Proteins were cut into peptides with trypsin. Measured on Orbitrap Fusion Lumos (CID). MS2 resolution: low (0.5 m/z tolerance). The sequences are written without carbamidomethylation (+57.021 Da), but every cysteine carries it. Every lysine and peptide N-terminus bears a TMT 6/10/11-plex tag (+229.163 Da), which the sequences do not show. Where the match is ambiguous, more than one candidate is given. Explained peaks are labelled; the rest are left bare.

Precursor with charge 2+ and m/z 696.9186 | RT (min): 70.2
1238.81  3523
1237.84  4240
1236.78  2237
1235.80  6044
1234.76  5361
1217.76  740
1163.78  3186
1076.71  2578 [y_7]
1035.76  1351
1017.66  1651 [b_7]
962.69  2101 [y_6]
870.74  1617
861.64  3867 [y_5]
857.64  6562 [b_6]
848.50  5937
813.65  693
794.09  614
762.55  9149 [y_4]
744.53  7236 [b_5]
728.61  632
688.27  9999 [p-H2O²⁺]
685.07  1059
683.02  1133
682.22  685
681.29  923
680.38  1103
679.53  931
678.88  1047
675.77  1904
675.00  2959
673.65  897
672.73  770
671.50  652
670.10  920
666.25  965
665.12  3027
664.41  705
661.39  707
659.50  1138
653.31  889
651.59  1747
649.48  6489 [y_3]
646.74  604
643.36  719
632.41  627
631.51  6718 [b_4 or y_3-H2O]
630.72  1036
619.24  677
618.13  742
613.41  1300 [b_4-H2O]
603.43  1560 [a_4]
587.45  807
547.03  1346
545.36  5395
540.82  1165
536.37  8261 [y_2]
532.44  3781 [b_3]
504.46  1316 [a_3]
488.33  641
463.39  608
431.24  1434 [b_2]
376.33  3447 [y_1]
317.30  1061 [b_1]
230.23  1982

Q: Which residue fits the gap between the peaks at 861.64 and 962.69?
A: The interval measures 101.05 and matches threonine (T), residue mass 101.05.

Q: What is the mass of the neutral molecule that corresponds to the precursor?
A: Applying (m/z − 1.00728) × 2 yields 1391.823 Da.

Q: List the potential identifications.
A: SNTVLICK, probability 99%